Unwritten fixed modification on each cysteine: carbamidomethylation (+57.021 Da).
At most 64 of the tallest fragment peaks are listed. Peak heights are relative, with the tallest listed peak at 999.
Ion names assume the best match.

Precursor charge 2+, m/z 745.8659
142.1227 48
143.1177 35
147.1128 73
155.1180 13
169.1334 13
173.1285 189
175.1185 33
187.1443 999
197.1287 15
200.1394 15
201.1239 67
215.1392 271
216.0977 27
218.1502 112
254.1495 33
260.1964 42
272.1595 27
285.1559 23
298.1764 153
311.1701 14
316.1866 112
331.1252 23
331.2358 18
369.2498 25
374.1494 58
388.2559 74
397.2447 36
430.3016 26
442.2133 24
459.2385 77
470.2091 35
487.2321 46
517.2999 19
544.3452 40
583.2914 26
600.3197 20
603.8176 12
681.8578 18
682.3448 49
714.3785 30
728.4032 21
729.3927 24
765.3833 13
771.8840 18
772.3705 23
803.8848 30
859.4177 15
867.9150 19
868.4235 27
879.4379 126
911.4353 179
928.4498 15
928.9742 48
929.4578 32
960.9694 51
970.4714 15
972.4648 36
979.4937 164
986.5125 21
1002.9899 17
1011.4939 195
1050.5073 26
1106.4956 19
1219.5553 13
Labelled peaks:
  175.12 y1
  682.34 y5
  1106.50 y8
  1219.56 y9
  272.16 b3
  765.38 y6-CH4SO
  928.45 y7-CH4SO
  254.15 b3-H2O
  979.49 b9-CH4SO
Call: ATVLNYM(+15.99)PHCIR - 0.90
Elemental formula: C64H103N19O18S2; Error: +0.2 ppm; Matched intensity: 9%; Cleavages seen: 4 of 11; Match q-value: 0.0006; Measured neutral mass: 1489.717 Da

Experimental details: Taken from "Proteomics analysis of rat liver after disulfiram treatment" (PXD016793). The biological source of the sample is Rattus norvegicus. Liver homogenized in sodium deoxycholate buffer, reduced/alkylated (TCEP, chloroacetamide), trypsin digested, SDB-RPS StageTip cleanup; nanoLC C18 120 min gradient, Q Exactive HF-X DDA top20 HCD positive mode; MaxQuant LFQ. Recorded for this sample: strain: Sprague-Dawley; material: liver; treatment: none (standard diet alone); dose: 0 mg/kg body weight; medium: standard diet; time: 12 weeks. Cleavage enzyme: trypsin. The method of fragmentation was HCD.